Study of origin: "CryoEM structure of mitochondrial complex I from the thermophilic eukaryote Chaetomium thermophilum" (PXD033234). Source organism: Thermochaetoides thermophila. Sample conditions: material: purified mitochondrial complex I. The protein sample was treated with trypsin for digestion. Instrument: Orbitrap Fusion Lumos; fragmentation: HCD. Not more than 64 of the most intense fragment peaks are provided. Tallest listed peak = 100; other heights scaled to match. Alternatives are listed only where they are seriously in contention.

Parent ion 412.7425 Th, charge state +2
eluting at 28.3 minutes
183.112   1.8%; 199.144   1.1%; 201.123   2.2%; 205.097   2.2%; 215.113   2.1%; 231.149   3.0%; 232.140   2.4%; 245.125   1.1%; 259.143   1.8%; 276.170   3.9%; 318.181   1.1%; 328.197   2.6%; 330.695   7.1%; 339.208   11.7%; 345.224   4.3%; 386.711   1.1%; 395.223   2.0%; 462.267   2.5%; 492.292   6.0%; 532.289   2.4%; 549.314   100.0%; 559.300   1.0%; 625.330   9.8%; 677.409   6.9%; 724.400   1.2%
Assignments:
205.097  int. GF
215.113  y2-NH3
232.140  y2
259.143  b2-NH3
276.170  b2
318.181  int. GFI
328.197  y3-NH3
330.695  y6-NH3++
339.208  y6++
345.224  y3
492.292  y4
532.289  y5-NH3
549.314  y5
677.409  y6
Putative peptide: FKGFIGR
Confidence in the match: 99%
Competing matches: none in contention
Modifications: none | Chemical formula: C40H61N11O8 | Calculated monoisotopic mass: 823.4705 Da | Precursor error: -0.0 ppm | Intensity explained: 85% | Backbone bonds with an ion: 5 of 6 | Protein match: Putative complex I protein (CTHT_0011940, G0S110) | Organism: Chaetomium thermophilum | Order not shown by the fragments: G6-R7